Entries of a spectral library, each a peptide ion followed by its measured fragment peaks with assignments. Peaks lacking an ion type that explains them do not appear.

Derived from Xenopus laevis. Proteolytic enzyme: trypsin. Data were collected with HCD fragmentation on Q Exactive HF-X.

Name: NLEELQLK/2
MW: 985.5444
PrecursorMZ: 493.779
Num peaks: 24
102.055 19 imm. E
129.102 46 y1-H2O+
130.086 15 y1-NH3+
147.113 18 y1+
200.139 100 a2+
211.107 8 b2-NH3+
228.134 15 b2+
242.149 10 LQ internal
259.092 9 EE internal
260.196 20 y2+
353.182 5 ELQ-H2O internal
354.165 8 LEE-H2O internal
357.176 6 b3+
370.244 10 y3-H2O+
371.191 9 ELQ internal
371.228 5 y3-NH3+
372.175 9 LEE internal
388.254 14 y3+
500.236 9 EELQ internal
501.338 14 y4+
612.371 9 y5-H2O+
630.382 25 y5+
741.413 15 y6-H2O+
759.422 50 y6+
Posterior probability: 0.99

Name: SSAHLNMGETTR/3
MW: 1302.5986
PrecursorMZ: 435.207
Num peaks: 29
102.055 19 imm. E
104.053 41 imm. M
110.072 66 imm. H
112.087 7 imm. R-NH3
147.076 12 a2+
158.092 10 y1-NH3+
159.076 6 SA internal
175.071 6 b2+
175.119 100 y1+
181.108 7 AH-CO internal
185.093 6 TT-H2O internal
187.071 10 GE internal
203.102 6 TT internal
209.103 14 AH internal
223.155 7 HL-CO internal
251.150 12 HL internal
276.166 13 y2+
322.186 6 AHL internal
355.171 9 a4+
377.214 49 y3+
383.166 16 b4+
496.253 18 b5+
506.257 26 y4+
545.267 15 y5-H2O+
563.278 65 y5+
610.295 33 b6+
694.318 10 y6+
808.361 11 y7+
921.441 15 y8+
Posterior probability: 0.99